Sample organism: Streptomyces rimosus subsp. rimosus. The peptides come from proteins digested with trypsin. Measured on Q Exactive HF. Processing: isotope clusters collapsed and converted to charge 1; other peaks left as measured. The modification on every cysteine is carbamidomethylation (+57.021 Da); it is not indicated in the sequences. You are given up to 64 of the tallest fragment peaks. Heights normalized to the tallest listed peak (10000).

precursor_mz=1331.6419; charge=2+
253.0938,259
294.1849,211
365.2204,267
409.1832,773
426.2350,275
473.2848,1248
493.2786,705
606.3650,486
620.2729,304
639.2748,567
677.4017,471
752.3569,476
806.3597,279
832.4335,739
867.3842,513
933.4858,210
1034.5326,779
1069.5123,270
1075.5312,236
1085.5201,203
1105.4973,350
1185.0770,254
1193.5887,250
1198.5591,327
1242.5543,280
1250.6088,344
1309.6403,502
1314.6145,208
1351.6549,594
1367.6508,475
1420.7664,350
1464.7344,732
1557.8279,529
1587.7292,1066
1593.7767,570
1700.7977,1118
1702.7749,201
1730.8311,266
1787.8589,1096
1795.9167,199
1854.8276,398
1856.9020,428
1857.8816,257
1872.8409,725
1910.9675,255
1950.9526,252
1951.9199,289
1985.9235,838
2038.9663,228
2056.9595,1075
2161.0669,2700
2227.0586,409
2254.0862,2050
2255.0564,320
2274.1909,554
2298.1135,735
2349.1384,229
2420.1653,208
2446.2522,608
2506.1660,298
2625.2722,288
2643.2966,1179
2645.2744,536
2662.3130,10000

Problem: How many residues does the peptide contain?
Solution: 25 residues long.

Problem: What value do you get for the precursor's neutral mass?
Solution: 2661.269 Da, calculated as (m/z − 1.00728) × 2.

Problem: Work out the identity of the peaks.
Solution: 473.28 (y5) | 832.43 (y8) | 933.49 (y9) | 1034.53 (y10) | 1069.51 (b10) | 1198.56 (b11) | 1250.61 (y12) | 1351.65 (y13) | 1464.73 (y14) | 1593.78 (y15) | 1730.83 (y16) | 1787.86 (y17) | 1950.95 (y18) | 2056.96 (b19-H2O) | 2161.07 (y20) | 2349.14 (y22) | 2420.17 (y23)

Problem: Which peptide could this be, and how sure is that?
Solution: LEAGMPLYGHELTTDTTPFDAGLGR - high, 99%

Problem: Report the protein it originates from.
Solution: Aminomethyltransferase (gcvT1, A0ABY3YZ27), residues 249 to 273.

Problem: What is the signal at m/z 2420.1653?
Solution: It is y23 at m/z 2420.1653: the last 23 residues (AGMPLYGHELTTDTTPFDAGLGR), charge 1+.

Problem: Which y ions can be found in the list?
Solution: y5, y8, y9, y10, y12, y13, y14, y15, y16, y17, y18, y20, y22 and y23.